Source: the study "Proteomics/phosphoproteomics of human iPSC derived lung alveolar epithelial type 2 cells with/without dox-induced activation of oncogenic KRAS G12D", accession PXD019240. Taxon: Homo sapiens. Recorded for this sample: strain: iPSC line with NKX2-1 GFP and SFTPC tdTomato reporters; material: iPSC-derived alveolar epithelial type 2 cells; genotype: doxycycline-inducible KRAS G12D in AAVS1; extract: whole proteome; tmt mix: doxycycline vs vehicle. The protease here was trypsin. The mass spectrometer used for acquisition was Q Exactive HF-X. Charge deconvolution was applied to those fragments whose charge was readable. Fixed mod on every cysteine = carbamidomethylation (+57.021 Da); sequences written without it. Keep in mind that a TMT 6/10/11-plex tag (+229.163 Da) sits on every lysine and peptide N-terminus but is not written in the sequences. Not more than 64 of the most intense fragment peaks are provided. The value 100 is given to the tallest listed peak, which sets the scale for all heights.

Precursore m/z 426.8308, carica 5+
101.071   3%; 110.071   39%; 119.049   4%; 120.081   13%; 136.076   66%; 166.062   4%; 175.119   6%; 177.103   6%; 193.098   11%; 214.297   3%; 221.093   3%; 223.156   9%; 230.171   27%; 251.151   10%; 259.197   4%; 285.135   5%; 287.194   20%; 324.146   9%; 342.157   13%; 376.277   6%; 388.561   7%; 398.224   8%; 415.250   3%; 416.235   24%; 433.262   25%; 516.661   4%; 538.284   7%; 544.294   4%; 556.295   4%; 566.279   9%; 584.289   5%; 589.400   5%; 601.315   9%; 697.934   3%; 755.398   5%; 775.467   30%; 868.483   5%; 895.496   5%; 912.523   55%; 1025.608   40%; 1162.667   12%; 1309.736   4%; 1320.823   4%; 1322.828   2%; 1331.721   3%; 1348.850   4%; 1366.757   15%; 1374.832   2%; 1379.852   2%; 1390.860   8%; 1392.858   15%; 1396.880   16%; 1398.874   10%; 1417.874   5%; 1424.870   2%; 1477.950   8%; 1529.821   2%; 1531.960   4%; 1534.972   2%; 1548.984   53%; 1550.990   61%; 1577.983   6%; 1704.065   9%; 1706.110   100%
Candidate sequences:
* GEQGYGFHLHGEKGR [secure]
Modified residues: only the fixed ones
Share of listed intensity explained: 52%
Bonds covered: 12 of 14
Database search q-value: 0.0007
Source protein: Na(+)/H(+) exchange regulatory cofactor NHE-RF2 (NHERF2, Q15599)
Position in protein: 17-31
Measured neutral mass: 2129.118 Da
Peak assignments: imm. Q 101.071, imm. H 110.071, imm. F 120.081, imm. Y 136.076, y1 175.119, internal GY-CO 193.098, internal GY 221.093, internal HL-CO 223.156, whole tag 230.171, internal HL 251.151, a1 259.197, internal FH 285.135, b1 287.194, internal GFH 342.157, b2-H2O 398.224, b2 416.235, b3 544.294, b4-NH3 584.289, y3 589.400, b4 601.315, y5 775.467, y6-NH3 895.496, y6 912.523, y7 1025.608, y8 1162.667, y9 1309.736, y10 1366.757, y11 1529.821